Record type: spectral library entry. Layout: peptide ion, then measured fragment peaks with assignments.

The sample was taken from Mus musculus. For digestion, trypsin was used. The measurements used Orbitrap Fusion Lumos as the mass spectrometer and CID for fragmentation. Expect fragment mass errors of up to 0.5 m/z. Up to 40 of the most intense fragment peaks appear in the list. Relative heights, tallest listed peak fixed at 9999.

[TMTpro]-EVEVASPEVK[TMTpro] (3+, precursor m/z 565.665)
313.67; 735
361.06; 964
370.22; 606
379.54; 777
381.28; 756 = b4 2+
388.65; 9999 = y4 2+
416.84; 2475 = b5 2+
432.02; 2355 = y5 2+
451.47; 5849 = b6-H2O 2+ or y1
460.44; 3476 = b6 2+
462.09; 1204
467.47; 616
499.59; 815
508.22; 6850
508.99; 940
517.30; 1993 = y7 2+
544.33; 752
547.18; 916
548.16; 608
550.33; 1294 = y2
552.73; 4294
553.67; 2066
556.44; 1565
559.58; 4050 = precursor-H2O 3+
573.25; 1063
591.16; 1802
613.93; 631 = b9-H2O 2+
617.34; 1445
622.72; 3713 = b9 2+
623.37; 653
644.24; 759 = b3-H2O
662.25; 3745 = b3
663.25; 640 = b3 isotope
667.87; 1841
723.46; 1601
732.32; 609
761.18; 1114
776.46; 1775 = y4
832.42; 1252 = b5
919.50; 4650 = b6
Confidence: 0.99

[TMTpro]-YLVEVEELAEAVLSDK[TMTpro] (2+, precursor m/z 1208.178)
451.29; 4960 = y1
468.26; 2378 = b1
566.22; 2002 = y2
581.35; 2395 = b2
653.24; 4755 = y3
680.38; 4321 = b3
766.49; 6450 = y4
809.44; 4924 = b4
865.56; 3918 = y5
908.51; 4248 = b5
936.50; 5283 = y6
1037.63; 3886 = b6
1065.59; 4326 = y7
1136.70; 7402 = y8
1163.86; 826
1166.58; 5390 = b7
1168.37; 796
1190.13; 748
1249.74; 3005 = y9
1279.72; 8354 = b8
1281.30; 923
1339.24; 808
1350.72; 6201 = b9
1351.79; 1155 = b9 isotope
1378.88; 3630 = y10
1479.95; 8153
1481.00; 1311
1507.98; 4243 = y11
1550.94; 7675 = b11
1606.96; 3034 = y12
1649.98; 9999 = b12
1651.03; 762 = b12 isotope
1717.95; 846 = y13-H2O
1735.99; 4228 = y13
1763.04; 3430 = b13
1834.87; 1946 = y14
1849.89; 807 = b14
1946.56; 1031
1947.68; 2290
1964.64; 3559
Confidence: 0.99

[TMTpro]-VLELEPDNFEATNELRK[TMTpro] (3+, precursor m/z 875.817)
376.21; 225 = a1
404.21; 818 = b1
451.23; 271 = y1
517.33; 348 = b2
568.58; 740 = y7 2+
646.41; 925 = b3
755.08; 296
759.48; 602 = b4
760.49; 195 = b4 isotope
763.73; 2759 = y10 2+
860.72; 516
861.74; 298
869.77; 1013
888.54; 1435 = b5
889.57; 478 = b5 isotope
925.34; 323
933.86; 277 = y13 2+
934.55; 415
990.85; 1263 = y14 2+
1055.34; 803 = y15 2+
1088.46; 375
1100.61; 684 = b7
1101.60; 316 = b7 isotope
1103.72; 206
1111.44; 941 = y16 2+
1112.20; 1965
1135.64; 222 = y7
1161.30; 250
1197.91; 795
1223.99; 316
1224.82; 861
1225.74; 305
1226.59; 196
1232.49; 756
1233.60; 9999
1235.25; 1332
1577.87; 244
1578.93; 212
1737.97; 375 = y12
1738.95; 346 = y12 isotope
Confidence: 0.99

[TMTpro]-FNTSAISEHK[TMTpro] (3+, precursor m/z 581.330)
294.64; 1682 = y2 2+
305.12; 270
350.28; 655
359.42; 976 = y7 3+ or y3 2+
368.67; 597
388.14; 460
402.66; 1533 = y4 2+
404.18; 1255 = b5-H2O 2+
413.19; 298 = b5 2+
451.13; 2778 = y1
452.02; 608
459.26; 944 = y5 2+
469.66; 449 = b6 2+
495.35; 297
504.12; 393 = b7-H2O 2+
513.09; 396 = b7 2+
563.23; 1737
565.24; 280
566.22; 515 = b2
568.71; 275 = b8-H2O 2+
569.50; 569
575.24; 4262 = precursor-H2O 3+
588.20; 1992 = y2
589.24; 413 = y2 isotope
632.35; 548
646.30; 1859 = b9 2+ or y9 2+
655.23; 632
717.28; 480 = y3
736.42; 303
754.21; 336 = b4
755.43; 338
782.80; 666
791.74; 9999
804.43; 1681 = y4
805.62; 277 = y4 isotope
825.32; 2318 = b5
826.38; 306 = b5 isotope
938.44; 1020 = b6
1154.36; 1192 = b8
1155.47; 294 = b8 isotope
Confidence: 0.99